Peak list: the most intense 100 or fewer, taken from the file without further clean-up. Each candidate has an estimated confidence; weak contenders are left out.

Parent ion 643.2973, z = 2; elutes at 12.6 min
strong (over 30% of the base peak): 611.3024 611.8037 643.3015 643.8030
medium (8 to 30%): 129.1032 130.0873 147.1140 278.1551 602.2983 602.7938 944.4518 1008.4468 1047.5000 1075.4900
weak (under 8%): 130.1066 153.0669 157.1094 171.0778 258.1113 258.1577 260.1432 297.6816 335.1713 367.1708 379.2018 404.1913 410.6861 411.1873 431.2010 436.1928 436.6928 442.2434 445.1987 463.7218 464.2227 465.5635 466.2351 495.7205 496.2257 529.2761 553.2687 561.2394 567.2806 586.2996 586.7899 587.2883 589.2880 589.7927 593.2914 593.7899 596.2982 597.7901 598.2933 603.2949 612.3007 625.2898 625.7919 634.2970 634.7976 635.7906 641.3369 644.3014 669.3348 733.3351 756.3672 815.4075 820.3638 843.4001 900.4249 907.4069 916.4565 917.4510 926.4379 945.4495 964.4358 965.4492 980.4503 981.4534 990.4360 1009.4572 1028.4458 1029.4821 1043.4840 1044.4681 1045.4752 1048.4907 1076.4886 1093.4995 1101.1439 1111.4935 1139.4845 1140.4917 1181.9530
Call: RTPSSGM[Oxidation]SSTMK
Reliability: very strong
Chemical formula: C49H88N16O20S2
Theoretical neutral mass: 1284.5802 Da
Backbone bonds with an ion: 9 of 11
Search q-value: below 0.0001
Neutral mass: 1284.580 Da
Stretches of unproven order: R1-T2, P3-S4
Peak identities: {"147.1140": "y(1)", "278.1551": "y(2)", "379.2018": "y(3)", "466.2351": "y(4)", "553.2687": "y(5)", "1028.4458": "y(10)", "258.1577": "b(2)", "442.2434": "b(4)", "529.2761": "b(5)", "586.2996": "b(6)", "733.3351": "b(7)", "367.1708": "b(7)(2+)", "820.3638": "b(8)", "410.6861": "b(8)(2+)", "907.4069": "b(9)", "1008.4468": "b(10)", "1139.4845": "b(11)", "129.1032": "y(1)-H2O", "130.0873": "y(1)-NH3", "260.1432": "y(2)-H2O", "669.3348": "b(7)-CH4SO", "756.3672": "b(8)-CH4SO", "843.4001": "b(9)-CH4SO", "445.1987": "b(9)-H2O(2+)", "944.4518": "b(10)-CH4SO", "990.4360": "b(10)-H2O", "495.7205": "b(10)-H2O(2+)", "1075.4900": "b(11)-CH4SO", "561.2394": "b(11)-H2O(2+)", "980.4503": "a(10)", "1111.4935": "a(11)", "611.3024": "parent-CH4SO(2+)", "634.2970": "parent-H2O(2+)", "643.3015": "parent(2+)", "130.1066": "y(1)-H2O isotope", "411.1873": "b(8)(2+) isotope", "496.2257": "b(10)-H2O(2+) isotope", "611.8037": "parent-CH4SO(2+) isotope", "612.3007": "parent-CH4SO(2+) 2nd isotope", "634.7976": "parent-H2O(2+) isotope", "643.8030": "parent(2+) isotope", "644.3014": "parent(2+) 2nd isotope", "945.4495": "b(10)-CH4SO isotope", "981.4534": "a(10) isotope", "1009.4572": "b(10) isotope", "1076.4886": "b(11)-CH4SO isotope", "1140.4917": "b(11) isotope"}

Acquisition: The protease used was trypsin. Instrument: Orbitrap Exploris 480, HCD.